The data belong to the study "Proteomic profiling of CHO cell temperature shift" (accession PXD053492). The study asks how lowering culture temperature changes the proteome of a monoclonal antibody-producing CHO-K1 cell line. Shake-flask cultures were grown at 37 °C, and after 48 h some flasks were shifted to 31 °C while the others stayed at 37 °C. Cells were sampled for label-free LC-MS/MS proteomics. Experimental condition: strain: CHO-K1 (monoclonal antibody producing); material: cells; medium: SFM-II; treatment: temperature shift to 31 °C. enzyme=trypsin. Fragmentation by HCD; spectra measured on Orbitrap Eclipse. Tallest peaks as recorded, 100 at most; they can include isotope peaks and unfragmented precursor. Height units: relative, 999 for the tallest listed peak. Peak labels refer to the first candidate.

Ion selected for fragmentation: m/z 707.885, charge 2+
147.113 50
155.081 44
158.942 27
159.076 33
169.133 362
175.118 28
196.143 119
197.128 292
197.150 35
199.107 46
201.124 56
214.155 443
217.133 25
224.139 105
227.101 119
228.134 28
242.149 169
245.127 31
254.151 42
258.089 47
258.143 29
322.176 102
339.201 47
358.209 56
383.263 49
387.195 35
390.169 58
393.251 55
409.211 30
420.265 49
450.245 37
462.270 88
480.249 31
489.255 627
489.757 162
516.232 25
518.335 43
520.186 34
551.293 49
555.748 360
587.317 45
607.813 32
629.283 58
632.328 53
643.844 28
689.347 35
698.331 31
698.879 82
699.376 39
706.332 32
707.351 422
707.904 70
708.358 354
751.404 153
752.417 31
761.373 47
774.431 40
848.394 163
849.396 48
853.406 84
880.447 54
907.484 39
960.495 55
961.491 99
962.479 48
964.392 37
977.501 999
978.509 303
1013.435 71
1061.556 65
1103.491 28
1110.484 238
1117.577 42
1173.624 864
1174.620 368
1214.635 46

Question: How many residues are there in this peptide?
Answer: The peptide is 13 residues long.

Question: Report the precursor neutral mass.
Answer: The value is 1413.755 Da, the product of (m/z − 1.00728) and 2.

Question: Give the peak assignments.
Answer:
| m/z | ion |
|---|---|
| 169.13 | internal PV-CO |
| 175.12 | y1 |
| 197.13 | internal PV |
| 199.11 | internal PE-CO |
| 201.12 | internal SI |
| 214.16 | a2 |
| 224.14 | b2-H2O |
| 227.10 | internal PE |
| 242.15 | b2 |
| 322.18 | b3-NH3 |
| 339.20 | b3 |
| 420.27 | b4-H2O |
| 450.25 | y4 |
| 480.25 | y9-H2O++ |
| 489.26 | y9++ |
| 489.76 | y9++ isotope |
| 551.29 | y5 |
| 587.32 | y11++ |
| 698.88 | precursor-H2O++ |
| 699.38 | precursor-H2O++ isotope |
| 751.40 | b7 |
| 880.45 | y8 |
| 977.50 | y9 |
| 978.51 | y9 isotope |
| 1173.62 | y11 |
| 1174.62 | y11 isotope |

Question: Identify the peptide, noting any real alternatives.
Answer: QLPVPESITGFAR
ID confidence: very strong, 99%
Not ruled out: none
Further peaks fit a co-eluting peptide: SAFPC(cam)FDEPAFK, 2+, precursor 708.32. Ions: y1 147.11, b2 159.08, y4 462.27, y7 853.41, y8 1013.44, y9 1110.48